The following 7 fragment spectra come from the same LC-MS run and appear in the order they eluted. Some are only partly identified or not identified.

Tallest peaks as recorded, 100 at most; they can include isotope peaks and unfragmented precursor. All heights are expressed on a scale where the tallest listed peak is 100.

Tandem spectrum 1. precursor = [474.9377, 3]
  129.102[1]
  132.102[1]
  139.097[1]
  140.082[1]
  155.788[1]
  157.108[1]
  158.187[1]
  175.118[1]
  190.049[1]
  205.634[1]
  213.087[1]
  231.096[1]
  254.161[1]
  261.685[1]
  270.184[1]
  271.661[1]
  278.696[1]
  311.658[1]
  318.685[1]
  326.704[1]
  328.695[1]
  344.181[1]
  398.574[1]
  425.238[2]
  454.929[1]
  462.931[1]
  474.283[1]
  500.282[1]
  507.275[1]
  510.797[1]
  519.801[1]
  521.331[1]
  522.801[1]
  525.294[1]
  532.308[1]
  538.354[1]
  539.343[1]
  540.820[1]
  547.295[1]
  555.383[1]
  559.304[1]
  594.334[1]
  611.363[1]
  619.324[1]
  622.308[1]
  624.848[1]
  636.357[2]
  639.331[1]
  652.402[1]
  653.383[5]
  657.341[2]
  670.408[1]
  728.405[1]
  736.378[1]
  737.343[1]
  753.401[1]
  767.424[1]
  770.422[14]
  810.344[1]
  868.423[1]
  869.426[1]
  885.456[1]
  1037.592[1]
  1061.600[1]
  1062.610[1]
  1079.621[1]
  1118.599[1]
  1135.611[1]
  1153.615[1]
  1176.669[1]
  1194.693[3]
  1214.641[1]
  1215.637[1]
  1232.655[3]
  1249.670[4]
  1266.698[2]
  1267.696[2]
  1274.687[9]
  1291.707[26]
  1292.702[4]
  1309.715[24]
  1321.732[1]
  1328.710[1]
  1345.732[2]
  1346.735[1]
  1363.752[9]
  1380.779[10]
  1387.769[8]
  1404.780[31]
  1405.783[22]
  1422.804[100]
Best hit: RPRKDNRRPDL
Confidence: 99%
Bond coverage: 10 of 10
Taxon: Homo sapiens
Fragment annotation: 1422.804 precursor, 1291.707 b(10), 770.422 y(6), 1274.687 b(10)-NH3, 653.383 b(5), 1292.702 b(10) isotope, 1249.670 y(10)-NH3, 636.357 b(5)-NH3, 1267.696 y(10) isotope, 1266.698 y(10), 753.401 y(6)-NH3, 1079.621 b(8), 1176.669 b(9), 538.354 b(4), 767.424 b(6), 344.181 y(3), 500.282 y(4), 624.848 y(10)-H2O++, 1062.610 b(8)-NH3, 254.161 b(2), 1061.600 b(8)-H2O, 868.423 y(7)-NH3, 507.275 y(8)++, 521.331 b(4)-NH3, 885.456 y(7), 205.634 b(3)++, 328.695 y(5)++, 318.685 b(5)-NH3++, 132.102 y(1), 869.426 y(7)-NH3 isotope

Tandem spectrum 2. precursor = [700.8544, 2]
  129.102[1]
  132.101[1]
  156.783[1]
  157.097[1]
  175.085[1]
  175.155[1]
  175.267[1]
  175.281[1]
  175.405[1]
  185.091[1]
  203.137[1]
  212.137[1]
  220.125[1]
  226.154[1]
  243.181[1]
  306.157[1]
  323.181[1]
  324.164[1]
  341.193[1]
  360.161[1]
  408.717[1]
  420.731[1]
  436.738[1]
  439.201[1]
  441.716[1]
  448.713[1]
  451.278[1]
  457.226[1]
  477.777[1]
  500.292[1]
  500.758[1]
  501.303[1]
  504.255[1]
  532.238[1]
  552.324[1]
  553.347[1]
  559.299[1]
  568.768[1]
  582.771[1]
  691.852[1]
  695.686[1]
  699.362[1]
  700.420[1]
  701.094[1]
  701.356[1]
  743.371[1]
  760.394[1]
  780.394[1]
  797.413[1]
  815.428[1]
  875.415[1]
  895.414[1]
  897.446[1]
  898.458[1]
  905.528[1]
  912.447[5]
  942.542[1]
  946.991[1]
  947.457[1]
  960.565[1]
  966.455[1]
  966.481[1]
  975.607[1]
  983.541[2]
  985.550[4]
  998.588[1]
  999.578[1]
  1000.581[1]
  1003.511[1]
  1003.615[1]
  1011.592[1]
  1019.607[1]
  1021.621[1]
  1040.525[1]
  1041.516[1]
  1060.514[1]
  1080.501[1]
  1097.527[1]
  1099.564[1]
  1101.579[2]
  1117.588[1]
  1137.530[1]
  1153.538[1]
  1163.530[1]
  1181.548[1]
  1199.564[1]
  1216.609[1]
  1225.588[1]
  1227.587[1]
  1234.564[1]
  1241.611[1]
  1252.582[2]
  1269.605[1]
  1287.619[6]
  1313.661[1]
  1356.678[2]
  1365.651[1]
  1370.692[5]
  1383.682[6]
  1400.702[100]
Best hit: SPRYHRDANTAL
Confidence: 90%
Bond coverage: 10 of 11
Taxon: Homo sapiens
Fragment annotation: 1400.702 precursor, 912.447 b(7), 1252.582 b(11)-NH3, 1216.609 y(10), 1080.501 b(9)-NH3, 691.852 precursor-H2O++, 1060.514 y(9), 1269.605 b(11), 1181.548 b(10)-NH3, 1313.661 y(11), 1097.527 b(9), 1241.611 a(11), 897.446 y(8), 895.414 b(7)-NH3, 797.413 b(6), 966.455 b(8)-NH3, 341.193 b(3), 743.371 y(7)-NH3, 760.394 y(7), 780.394 b(6)-NH3, 203.137 y(2), 504.255 b(4), 323.181 b(3)-H2O, 157.097 a(2), 324.164 b(3)-NH3, 185.091 b(2), 132.101 y(1)

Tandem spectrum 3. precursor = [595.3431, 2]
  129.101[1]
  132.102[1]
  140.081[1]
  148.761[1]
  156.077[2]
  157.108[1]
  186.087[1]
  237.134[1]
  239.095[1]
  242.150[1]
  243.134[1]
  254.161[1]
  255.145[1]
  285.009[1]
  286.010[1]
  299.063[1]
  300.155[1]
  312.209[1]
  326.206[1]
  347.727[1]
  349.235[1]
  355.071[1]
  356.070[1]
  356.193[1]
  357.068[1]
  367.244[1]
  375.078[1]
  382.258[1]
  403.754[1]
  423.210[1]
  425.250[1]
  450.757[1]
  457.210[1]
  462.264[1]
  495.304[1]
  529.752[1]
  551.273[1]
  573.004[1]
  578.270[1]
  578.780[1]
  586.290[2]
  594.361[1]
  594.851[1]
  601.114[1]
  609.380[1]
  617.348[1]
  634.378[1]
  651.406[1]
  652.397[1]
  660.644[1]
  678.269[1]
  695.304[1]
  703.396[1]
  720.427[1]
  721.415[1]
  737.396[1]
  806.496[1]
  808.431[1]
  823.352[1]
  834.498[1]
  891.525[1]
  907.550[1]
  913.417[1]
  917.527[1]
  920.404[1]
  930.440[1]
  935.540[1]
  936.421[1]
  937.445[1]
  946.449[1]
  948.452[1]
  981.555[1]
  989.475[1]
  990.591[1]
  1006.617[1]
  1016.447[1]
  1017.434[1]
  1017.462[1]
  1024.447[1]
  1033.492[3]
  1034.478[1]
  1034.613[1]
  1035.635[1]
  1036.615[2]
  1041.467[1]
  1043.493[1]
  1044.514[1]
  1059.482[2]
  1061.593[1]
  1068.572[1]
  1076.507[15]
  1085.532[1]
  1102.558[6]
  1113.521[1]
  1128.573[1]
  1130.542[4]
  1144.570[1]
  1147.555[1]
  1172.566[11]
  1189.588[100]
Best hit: KPRAPGNLTVH
Confidence: 60%
Fragment annotation: 156.077 y(1), 1006.617 a(10), 917.527 b(9)-H2O, 935.540 b(9), 1034.613 b(10), 834.498 b(8), 255.145 y(2), 703.396 b(7)-H2O, 356.193 y(3), 806.496 a(8), 737.396 y(7), 907.550 a(9), 237.134 y(2)-H2O, 721.415 b(7), 1061.593 y(10), 808.431 y(8), 382.258 b(3)

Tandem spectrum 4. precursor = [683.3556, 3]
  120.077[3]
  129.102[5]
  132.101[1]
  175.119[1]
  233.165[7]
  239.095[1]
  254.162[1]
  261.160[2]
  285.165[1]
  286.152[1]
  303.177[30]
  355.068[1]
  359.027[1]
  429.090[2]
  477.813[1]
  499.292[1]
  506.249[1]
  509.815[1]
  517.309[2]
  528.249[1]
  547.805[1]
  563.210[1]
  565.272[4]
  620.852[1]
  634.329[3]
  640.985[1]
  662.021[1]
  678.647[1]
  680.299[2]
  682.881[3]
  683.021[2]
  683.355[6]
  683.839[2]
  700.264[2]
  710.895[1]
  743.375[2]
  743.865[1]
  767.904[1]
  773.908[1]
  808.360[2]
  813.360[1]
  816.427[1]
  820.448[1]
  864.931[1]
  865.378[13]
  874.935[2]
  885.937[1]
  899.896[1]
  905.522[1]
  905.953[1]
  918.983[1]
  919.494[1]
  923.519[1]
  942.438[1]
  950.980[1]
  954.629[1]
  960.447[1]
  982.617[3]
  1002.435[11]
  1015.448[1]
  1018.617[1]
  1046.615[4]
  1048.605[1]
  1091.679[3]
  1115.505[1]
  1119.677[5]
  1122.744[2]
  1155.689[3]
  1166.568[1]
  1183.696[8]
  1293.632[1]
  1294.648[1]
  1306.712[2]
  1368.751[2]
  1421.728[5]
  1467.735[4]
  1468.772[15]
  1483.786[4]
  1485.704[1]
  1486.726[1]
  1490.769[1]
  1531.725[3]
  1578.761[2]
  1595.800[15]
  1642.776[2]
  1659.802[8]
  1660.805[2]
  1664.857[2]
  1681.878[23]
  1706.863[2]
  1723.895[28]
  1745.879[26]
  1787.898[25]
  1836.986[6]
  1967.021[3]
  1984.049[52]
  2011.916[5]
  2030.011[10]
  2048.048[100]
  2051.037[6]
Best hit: FLKQM(ox)RIIHGQDFDQR
Confidence: 99%
Bond coverage: 12 of 15
Taxon: Homo sapiens
Fragment annotation: 2048.048 precursor, 303.177 y(2), 1723.895 y(14)-CH4SO, 1745.879 b(14), 1787.898 y(14), 1681.878 b(14)-CH4SO, 1595.800 y(13)-CH4SO, 865.378 y(7), 1002.435 y(8), 1659.802 y(13), 233.165 a(2), 683.355 precursor+++, 1836.986 y(15)-CH4SO, 1119.677 b(9)-CH4SO, 1046.615 b(8), 1483.786 b(12), 565.272 y(4), 1467.735 y(12)-CH4SO, 634.329 y(15)+++, 982.617 b(8)-CH4SO, 680.299 y(5), 1642.776 y(13)-NH3, 808.360 y(6), 517.309 b(4), 261.160 b(2), 1660.805 y(13) isotope, 1368.751 b(11), 286.152 y(2)-NH3, 662.021 precursor-CH4SO+++, 864.931 b(14)-NH3++, 175.119 y(1), 885.937 y(14)-NH3++, 1018.617 a(8), 620.852 b(10)++, 285.165 y(2)-H2O, 820.448 b(6)

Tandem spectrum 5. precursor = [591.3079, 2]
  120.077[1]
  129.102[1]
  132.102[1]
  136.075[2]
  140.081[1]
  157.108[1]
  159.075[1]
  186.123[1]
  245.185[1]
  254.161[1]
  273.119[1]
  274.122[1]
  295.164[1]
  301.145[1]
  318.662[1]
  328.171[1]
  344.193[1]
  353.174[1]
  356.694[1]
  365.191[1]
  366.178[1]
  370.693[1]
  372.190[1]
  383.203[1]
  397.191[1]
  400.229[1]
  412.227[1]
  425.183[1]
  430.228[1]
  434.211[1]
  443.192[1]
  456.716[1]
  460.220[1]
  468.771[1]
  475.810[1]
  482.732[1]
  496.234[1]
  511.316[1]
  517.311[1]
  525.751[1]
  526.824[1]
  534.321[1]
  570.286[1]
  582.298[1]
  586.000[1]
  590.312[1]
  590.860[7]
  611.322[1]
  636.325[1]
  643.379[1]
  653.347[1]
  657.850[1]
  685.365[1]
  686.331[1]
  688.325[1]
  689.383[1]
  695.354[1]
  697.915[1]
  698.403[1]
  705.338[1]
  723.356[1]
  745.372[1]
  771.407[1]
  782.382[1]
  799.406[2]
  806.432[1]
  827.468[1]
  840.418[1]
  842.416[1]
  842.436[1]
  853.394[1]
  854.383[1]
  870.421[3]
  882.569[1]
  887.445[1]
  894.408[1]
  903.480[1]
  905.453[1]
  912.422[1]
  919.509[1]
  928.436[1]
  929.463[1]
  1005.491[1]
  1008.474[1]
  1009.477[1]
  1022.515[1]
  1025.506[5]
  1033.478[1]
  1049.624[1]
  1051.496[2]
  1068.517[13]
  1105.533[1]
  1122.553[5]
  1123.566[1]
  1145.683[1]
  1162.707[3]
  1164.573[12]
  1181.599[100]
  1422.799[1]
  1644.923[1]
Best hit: RPENRSFYL
Confidence: 90%
Bond coverage: 8 of 8
Taxon: Homo sapiens
Fragment annotation: 1181.599 precursor, 1025.506 y(8), 870.421 b(7)-NH3, 136.075 immonium Y, 799.406 y(6), 582.298 precursor-H2O++, 723.356 b(6)-NH3, 383.203 b(3), 1033.478 b(8)-NH3, 295.164 y(2), 653.347 b(5), 525.751 b(8)++, 887.445 b(7), 254.161 b(2), 928.436 y(7), 132.102 y(1), 370.693 b(6)++, 1008.474 y(8)-NH3, 685.365 y(5), 782.382 y(6)-NH3, 366.178 b(3)-NH3, 318.662 b(5)-NH3++, 636.325 b(5)-NH3, 365.191 b(3)-H2O

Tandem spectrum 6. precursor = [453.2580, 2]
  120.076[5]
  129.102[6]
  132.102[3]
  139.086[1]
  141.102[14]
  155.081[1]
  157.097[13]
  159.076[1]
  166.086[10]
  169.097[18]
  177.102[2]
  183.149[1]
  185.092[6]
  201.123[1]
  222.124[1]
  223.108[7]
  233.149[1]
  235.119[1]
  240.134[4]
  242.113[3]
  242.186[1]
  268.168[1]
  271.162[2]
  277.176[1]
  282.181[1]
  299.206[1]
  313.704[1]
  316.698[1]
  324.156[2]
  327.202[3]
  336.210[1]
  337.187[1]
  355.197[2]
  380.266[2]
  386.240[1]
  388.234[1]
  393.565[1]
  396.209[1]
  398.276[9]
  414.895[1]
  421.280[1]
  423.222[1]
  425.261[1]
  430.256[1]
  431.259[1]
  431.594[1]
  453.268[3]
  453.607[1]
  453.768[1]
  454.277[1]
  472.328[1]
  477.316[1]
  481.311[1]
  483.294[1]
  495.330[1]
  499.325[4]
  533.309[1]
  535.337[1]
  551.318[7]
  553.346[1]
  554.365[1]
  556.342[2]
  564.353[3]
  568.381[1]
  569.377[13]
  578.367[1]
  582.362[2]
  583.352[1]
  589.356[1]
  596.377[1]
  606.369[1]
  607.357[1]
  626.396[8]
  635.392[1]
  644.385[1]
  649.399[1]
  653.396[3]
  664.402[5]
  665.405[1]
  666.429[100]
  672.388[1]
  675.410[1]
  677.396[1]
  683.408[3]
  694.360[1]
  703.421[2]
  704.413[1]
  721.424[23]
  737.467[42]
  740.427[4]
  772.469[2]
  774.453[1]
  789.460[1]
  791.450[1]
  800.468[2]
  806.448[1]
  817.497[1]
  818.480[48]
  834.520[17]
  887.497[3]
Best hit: SPGLKVTGF
Confidence: 99%
Bond coverage: 8 of 8
Taxon: Homo sapiens
Fragment annotation: 818.480 y(8), 721.424 y(7), 157.097 a(2), 166.086 y(1), 398.276 int(GLKV), 223.108 y(2), 551.318 y(5), 185.092 b(2), 664.402 y(6), 740.427 b(8), 683.408 b(7), 242.113 b(3), 327.202 a(4), 564.353 b(6)-H2O, 800.468 y(8)-H2O, 582.362 b(6), 355.197 b(4), 324.156 y(3), 596.377 int(PGLKVT), 299.206 int(GLK), 483.294 b(5), 268.168 int(PGL), 665.405 y(6) isotope, 337.187 b(4)-H2O, 423.222 y(4), 533.309 y(5)-H2O, 495.330 int(PGLKV), 554.365 a(6), 386.240 int(KVTG)

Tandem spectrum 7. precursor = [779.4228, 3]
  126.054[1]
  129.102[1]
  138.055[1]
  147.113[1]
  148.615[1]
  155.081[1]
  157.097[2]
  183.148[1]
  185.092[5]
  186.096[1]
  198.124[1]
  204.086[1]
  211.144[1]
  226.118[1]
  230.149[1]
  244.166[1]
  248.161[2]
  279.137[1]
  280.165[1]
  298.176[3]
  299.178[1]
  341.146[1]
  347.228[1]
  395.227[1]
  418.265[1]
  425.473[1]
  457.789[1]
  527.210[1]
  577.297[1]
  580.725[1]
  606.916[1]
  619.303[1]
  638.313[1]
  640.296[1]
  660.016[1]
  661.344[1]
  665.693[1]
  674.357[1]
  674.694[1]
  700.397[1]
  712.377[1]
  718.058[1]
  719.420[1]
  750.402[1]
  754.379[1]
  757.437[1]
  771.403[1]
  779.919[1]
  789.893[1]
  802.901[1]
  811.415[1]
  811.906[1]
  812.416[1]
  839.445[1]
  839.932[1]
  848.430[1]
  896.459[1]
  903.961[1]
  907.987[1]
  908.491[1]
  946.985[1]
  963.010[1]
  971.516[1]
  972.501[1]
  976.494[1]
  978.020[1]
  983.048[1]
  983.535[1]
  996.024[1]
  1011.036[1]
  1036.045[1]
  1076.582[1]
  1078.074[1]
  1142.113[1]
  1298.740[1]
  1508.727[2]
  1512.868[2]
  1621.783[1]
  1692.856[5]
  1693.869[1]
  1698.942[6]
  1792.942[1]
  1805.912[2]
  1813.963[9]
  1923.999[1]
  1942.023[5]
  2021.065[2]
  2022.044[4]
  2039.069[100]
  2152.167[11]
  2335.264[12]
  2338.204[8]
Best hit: SPLPQDGELTPRTGEINIAVTK
Confidence: 90%
Bond coverage: 14 of 21
Taxon: Homo sapiens
Fragment annotation: 2039.069 y(19), 2152.167 y(20), 1813.963 y(17), 1698.942 y(16), 1942.023 y(18), 185.092 b(2), 2022.044 y(19)-NH3, 298.176 b(3), 2021.065 y(19)-H2O, 248.161 y(2), 1805.912 b(17), 157.097 a(2), 1512.868 y(14), 1298.740 y(12), 1923.999 y(18)-H2O, 341.146 int(PQD), 226.118 int(PQ), 418.265 y(4), 347.228 y(3), 129.102 y(1)-H2O, 718.058 y(20)+++, 700.397 y(13)++, 147.113 y(1), 963.010 y(18)-NH3++, 638.313 b(6), 1011.036 y(19)-H2O++, 198.124 int(PQ-CO), 280.165 b(3)-H2O, 527.210 int(PQDGE), 1036.045 b(20)-H2O++, 971.516 y(18)++, 640.296 int(PQDGEL), 789.893 b(15)++, 211.144 int(PL), 183.148 int(PL-CO), 230.149 y(2)-H2O, 395.227 b(4), 1076.582 y(20)++, 299.178 b(3) isotope, 186.096 b(2) isotope

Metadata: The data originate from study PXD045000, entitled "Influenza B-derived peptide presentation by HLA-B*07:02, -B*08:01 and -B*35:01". Sampled organism(s): Homo sapiens. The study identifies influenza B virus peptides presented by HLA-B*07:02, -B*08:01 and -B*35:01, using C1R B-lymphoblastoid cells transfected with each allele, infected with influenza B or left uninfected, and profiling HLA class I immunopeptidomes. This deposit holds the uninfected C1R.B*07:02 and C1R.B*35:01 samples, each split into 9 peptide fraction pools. Sample conditions: strain: C1R.B*07:02; material: B-lymphoblastoid cells; genotype: transfected with HLA-B*07:02; treatment: uninfected; extract: HLA class I peptides immunopurified with W6/32 antibody; fraction: pool 8. The experiment did not involve protease digestion of the sample. These spectra were measured on Q Exactive.